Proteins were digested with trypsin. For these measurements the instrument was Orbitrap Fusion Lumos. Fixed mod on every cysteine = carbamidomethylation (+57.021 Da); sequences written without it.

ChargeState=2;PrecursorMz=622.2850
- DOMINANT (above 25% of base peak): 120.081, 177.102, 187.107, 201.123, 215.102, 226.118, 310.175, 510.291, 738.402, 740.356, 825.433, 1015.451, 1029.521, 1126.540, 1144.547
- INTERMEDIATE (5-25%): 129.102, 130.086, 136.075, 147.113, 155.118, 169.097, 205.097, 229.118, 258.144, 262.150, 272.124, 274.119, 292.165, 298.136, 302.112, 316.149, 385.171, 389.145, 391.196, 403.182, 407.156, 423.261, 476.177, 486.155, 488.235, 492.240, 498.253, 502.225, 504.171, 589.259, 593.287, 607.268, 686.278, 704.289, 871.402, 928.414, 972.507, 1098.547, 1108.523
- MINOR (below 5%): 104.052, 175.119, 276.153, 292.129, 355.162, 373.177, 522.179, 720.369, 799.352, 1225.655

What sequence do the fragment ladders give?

The neutral mass is 1242.555 Da for the 2+ precursor at m/z 622.2850.

Beginning at water plus a proton (19.018), read the y ions from the C-terminus:
y1 175.119: +156.101 = R
y2 262.150: +87.031 = S
y3 391.196: +129.046 = E
y4 492.240: +101.044 = T
y5 593.287: +101.047 = T
y6 740.356: +147.069 = F
y7 871.402: +131.046 = M
y8 928.414: +57.012 = G
y9 1015.451: +87.037 = S
From: last y ion; to: whole peptide (MH+); difference: 228.11 = possibly D + L/I, or E + V, or M + P (order not shown)

b series | from N-terminus | start H+ (1.007):
b2 229.118: +228.111 = possibly D + L/I, or E + V, or M + P (order not shown)
b3 316.149: +87.031 = S

These steps get as far as [gap 228.111]SGMFTTESR, leaving the gaps open.

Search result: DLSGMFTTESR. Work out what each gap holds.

DL weighs 228.111, for the gap of 228.111.
Total: 1242.555 Da calculated, 1242.555 Da from the precursor.

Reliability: 0.99
Ions assigned:
- 175.119: y1 +R
- 262.150: y2 +S
- 391.196: y3 +E
- 492.240: y4 +T
- 593.287: y5 +T
- 740.356: y6 +F
- 871.402: y7 +M
- 928.414: y8 +G
- 1015.451: y9 +S
- 229.118: b2 +DL
- 316.149: b3 +S
- 298.136: b3-H2O
- 355.162: b4-H2O
- 201.123: a2
- 258.144: int LSG
- 104.052: imm M
- 120.081: imm F